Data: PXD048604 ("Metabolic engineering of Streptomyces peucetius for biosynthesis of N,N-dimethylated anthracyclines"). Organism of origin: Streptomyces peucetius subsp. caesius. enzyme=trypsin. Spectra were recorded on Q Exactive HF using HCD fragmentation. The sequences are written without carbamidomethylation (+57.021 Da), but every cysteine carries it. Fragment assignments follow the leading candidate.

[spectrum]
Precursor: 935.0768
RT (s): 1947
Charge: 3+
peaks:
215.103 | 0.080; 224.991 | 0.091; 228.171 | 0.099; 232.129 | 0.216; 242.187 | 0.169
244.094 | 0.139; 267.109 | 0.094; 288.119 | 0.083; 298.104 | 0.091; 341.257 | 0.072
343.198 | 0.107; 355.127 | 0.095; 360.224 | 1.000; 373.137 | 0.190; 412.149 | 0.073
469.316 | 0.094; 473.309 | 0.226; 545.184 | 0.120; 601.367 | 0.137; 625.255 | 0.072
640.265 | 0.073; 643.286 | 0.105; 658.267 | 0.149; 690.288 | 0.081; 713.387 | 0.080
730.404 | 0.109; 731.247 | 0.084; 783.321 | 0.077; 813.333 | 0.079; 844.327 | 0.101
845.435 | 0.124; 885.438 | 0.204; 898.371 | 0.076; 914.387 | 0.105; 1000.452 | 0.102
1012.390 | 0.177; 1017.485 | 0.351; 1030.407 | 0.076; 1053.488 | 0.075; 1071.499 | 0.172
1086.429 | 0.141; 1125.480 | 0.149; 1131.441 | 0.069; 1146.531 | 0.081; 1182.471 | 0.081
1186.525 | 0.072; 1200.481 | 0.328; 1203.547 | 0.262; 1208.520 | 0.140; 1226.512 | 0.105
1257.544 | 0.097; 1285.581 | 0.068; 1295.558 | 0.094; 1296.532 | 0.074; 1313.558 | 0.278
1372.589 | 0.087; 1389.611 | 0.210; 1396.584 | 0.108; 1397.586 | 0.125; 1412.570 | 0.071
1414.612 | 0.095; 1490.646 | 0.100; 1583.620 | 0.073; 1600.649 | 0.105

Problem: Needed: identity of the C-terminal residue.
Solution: N, asparagine.

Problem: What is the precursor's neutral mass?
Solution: The m/z less the proton mass (1.00728), all multiplied by 3, is 2802.209 Da.

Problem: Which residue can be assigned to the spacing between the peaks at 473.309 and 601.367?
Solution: The gap is 128.058, which matches glutamine (Q), residue mass 128.059.

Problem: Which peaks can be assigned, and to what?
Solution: y3 at 360.224, y9 at 1017.485, b12 at 1200.481, b13 at 1313.558, y11 at 1203.547, y4 at 473.309, y2 at 232.129, y13 at 1389.611, int. DEQ at 373.137, int. IK at 242.187, b7-H2O at 658.267, b11 at 1086.429, int. GEG at 244.094, y5 at 601.367, b14-NH3 at 1397.586, y7 at 845.435, y6 at 730.404, b14-H2O at 1396.584, y3-NH3 at 343.198, b16 at 1600.649, b9 at 914.387, y9-NH3 at 1000.452, y14 at 1490.646, int. KV at 228.171, b14 at 1414.612, int. DEQ-H2O at 355.127, int. EH at 267.109, int. QIKV at 469.316, b13-H2O at 1295.558, y13-NH3 at 1372.589, int. TGE at 288.119, y10 at 1146.531, b12-H2O at 1182.471, y6-NH3 at 713.387, y2-NH3 at 215.103, b8 at 813.333, b13-NH3 at 1296.532, b16-NH3 at 1583.620, y11-NH3 at 1186.525, int. IKV at 341.257

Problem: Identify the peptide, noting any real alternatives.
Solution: STDGSVEHTGDNLTGEGEGDDEQIKVN
Match probability: 99%
Runners-up: none

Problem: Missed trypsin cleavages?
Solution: 1 found, after K25.

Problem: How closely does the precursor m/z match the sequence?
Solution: theoretical_mz=935.0761; error=+0.8 ppm.